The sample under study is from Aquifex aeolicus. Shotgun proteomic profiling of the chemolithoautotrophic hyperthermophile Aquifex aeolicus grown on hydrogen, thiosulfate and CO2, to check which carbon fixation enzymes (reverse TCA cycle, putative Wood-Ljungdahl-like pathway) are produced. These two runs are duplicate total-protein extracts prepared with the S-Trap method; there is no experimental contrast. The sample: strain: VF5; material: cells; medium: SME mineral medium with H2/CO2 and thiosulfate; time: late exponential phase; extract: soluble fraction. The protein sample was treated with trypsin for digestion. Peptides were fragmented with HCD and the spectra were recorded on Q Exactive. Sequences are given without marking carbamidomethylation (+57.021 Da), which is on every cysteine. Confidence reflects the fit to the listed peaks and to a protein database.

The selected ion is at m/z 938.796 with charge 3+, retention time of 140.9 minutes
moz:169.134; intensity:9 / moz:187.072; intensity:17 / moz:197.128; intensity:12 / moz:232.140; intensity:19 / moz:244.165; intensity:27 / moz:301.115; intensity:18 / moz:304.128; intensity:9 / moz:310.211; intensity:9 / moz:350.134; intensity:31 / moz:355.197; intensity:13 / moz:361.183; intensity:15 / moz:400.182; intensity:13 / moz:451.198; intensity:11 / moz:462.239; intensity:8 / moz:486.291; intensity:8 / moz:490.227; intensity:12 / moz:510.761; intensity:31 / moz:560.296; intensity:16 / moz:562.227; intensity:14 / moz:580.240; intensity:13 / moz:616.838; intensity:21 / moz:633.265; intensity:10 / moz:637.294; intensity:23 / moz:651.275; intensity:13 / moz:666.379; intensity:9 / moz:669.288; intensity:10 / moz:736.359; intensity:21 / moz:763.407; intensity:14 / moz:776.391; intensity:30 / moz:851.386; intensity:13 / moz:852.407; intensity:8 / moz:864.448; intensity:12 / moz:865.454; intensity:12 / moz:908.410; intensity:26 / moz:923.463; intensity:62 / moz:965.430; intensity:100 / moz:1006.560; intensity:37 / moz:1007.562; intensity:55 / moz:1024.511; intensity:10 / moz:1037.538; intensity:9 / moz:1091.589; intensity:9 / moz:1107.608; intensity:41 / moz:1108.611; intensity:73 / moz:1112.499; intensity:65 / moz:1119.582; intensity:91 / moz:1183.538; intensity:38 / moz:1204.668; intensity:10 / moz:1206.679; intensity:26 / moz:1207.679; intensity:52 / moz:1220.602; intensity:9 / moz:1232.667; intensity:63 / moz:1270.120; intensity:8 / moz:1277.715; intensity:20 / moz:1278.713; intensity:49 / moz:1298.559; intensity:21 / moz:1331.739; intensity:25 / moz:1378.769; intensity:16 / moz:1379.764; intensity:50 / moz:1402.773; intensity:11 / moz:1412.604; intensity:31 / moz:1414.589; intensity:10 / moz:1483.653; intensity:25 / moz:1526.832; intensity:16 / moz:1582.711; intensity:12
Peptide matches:
* RLYVEDFPVIVANDAFGGDVFEEGR 99%
Monoisotopic mass: 2813.3661 Da
Matched intensity: 55%
Organism: Aquifex aeolicus
Precursor neutral mass: 2813.366 Da
Order taken from the database: R1-D6, G24-R25
Ion assignments: 232.140 y2, 361.183 y3, 490.227 y4, 637.294 y5, 736.359 y6, 851.386 y7, 908.410 y8, 965.430 y9, 1112.499 y10, 1183.538 y11, 1298.559 y12, 1412.604 y13, 1483.653 y14, 1582.711 y15, 776.391 b6, 923.463 b7, 462.239 b7²⁺, 510.761 b8²⁺, 1119.582 b9, 560.296 b9²⁺, 1232.667 b10, 616.838 b10²⁺, 1331.739 b11, 1402.773 b12, 1091.589 a9, 1204.668 a10, 169.134 PV-CO internal, 197.128 PV internal, 301.115 AND internal, 310.211 PVI internal, 400.182 VAND internal
Probably mixed in: EGYFTAVTPFYILEPK [z=2] - 187.072 b2, 244.165 y2, 350.134 b3, 486.291 y4, 669.288 b6, 1006.560 y8, 1107.608 y9, 1206.679 y10, 1277.715 y11, 1378.769 y12